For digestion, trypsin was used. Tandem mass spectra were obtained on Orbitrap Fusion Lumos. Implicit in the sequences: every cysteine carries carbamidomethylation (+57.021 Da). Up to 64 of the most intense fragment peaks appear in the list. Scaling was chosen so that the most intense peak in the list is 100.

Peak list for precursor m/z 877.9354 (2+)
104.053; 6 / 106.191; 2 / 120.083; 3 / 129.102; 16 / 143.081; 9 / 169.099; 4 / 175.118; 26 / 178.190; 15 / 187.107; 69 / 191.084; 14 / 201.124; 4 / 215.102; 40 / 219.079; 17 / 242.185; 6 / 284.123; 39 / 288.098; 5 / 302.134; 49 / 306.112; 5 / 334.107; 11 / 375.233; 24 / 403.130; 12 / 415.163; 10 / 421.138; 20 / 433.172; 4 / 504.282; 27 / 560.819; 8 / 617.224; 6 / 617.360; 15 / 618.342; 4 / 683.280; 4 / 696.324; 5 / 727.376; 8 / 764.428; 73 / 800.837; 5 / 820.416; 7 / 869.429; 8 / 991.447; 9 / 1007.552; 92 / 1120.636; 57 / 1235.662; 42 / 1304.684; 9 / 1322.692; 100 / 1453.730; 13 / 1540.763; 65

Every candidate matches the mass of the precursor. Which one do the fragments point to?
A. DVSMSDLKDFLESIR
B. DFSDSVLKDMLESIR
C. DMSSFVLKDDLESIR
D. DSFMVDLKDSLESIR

Option A. b and y ions matched to peaks: 18 for A, 5 for B, 7 for C and 5 for D.

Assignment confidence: 0.99
Labelled peaks:
104.053  imm(M)
120.083  imm(F)
175.118  y1
187.107  a2
191.084  int. SM-CO
201.124  int. SI
215.102  b2
219.079  int. SM
242.185  int. LK
284.123  b3-H2O
288.098  int. SMS-H2O
302.134  b3
306.112  int. SMS
334.107  int. MSD
375.233  y3
415.163  b4-H2O
421.138  int. SMSD
433.172  b4
504.282  y4
560.819  y9^2
617.224  b6-H2O
617.360  y5
727.376  y12^2
764.428  y6
820.416  y14^2
869.429  prec-NH3^2
991.447  b9
1007.552  y8
1120.636  y9
1235.662  y10
1304.684  y11-H2O
1322.692  y11
1453.730  y12
1540.763  y13